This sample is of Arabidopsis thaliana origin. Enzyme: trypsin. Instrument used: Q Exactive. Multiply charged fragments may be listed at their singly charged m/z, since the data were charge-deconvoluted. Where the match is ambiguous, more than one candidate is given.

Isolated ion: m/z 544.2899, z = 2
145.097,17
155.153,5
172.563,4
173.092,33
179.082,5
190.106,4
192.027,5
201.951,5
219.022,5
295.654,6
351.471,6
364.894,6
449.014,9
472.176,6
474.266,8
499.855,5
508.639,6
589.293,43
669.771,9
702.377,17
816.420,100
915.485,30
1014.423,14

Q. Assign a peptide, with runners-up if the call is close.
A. TAVNIDEAVR
Probability: 0.99

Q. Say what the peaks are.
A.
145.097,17 a2
155.153,5 unknown
172.563,4 unknown
173.092,33 b2
179.082,5 unknown
190.106,4 unknown
192.027,5 unknown
201.951,5 unknown
219.022,5 unknown
295.654,6 unknown
351.471,6 unknown
364.894,6 unknown
449.014,9 unknown
472.176,6 unknown
474.266,8 y4
499.855,5 unknown
508.639,6 unknown
589.293,43 y5
669.771,9 unknown
702.377,17 y6
816.420,100 y7
915.485,30 y8
1014.423,14 unknown

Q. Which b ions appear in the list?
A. b2.

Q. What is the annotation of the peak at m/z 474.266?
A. The peak at m/z 474.266 is y4: the last 4 residues (EAVR), charge 1+.

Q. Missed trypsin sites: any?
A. No.

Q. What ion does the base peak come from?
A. The peak at m/z 816.420 is y7: the last 7 residues (NIDEAVR), charge 1+.